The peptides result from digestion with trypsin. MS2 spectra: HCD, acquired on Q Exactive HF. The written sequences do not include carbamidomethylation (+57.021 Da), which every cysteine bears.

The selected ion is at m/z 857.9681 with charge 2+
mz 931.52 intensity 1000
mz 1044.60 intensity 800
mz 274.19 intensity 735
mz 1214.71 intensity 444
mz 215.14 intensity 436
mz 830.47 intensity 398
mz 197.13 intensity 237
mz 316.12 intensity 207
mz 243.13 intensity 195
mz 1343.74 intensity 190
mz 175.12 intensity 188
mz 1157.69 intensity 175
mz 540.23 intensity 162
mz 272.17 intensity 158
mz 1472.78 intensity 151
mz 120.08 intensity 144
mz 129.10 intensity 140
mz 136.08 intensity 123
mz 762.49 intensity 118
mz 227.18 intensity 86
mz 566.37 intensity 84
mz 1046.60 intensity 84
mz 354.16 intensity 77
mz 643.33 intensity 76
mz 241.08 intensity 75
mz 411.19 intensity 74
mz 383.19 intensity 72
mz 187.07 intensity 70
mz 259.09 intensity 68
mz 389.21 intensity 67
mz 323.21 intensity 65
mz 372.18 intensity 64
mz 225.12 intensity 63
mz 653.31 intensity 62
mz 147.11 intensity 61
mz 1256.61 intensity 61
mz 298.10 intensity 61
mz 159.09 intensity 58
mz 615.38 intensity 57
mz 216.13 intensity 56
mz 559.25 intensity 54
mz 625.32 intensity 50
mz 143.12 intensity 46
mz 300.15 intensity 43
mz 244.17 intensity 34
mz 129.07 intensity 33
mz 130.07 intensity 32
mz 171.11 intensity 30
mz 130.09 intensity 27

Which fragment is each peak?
{"175.12": "y1", "274.19": "y2", "389.21": "y3", "615.38": "y5", "830.47": "y7", "931.52": "y8", "1044.60": "y9", "1157.69": "y10", "1214.71": "y11", "1343.74": "y12", "1472.78": "y13", "243.13": "b2", "372.18": "b3", "225.12": "b2-H2O", "354.16": "b3-H2O", "540.23": "b5-H2O", "653.31": "b6-H2O", "215.14": "a2", "143.12": "internal GL-CO", "171.11": "internal GL", "187.07": "internal EG", "227.18": "internal LI", "241.08": "internal EE-H2O", "259.09": "internal EE", "298.10": "internal EEG-H2O", "300.15": "internal EGL", "316.12": "internal EEG"}

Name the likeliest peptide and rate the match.
EIEEGLITSQILDVR, confident

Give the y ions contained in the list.
y1, y2, y3, y5, y7, y8, y9, y10, y11, y12 and y13.

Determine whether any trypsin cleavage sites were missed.
No site was missed.

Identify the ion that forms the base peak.
At m/z 931.52 the ion is y8, which denotes the last 8 residues (TSQILDVR), charge 1+.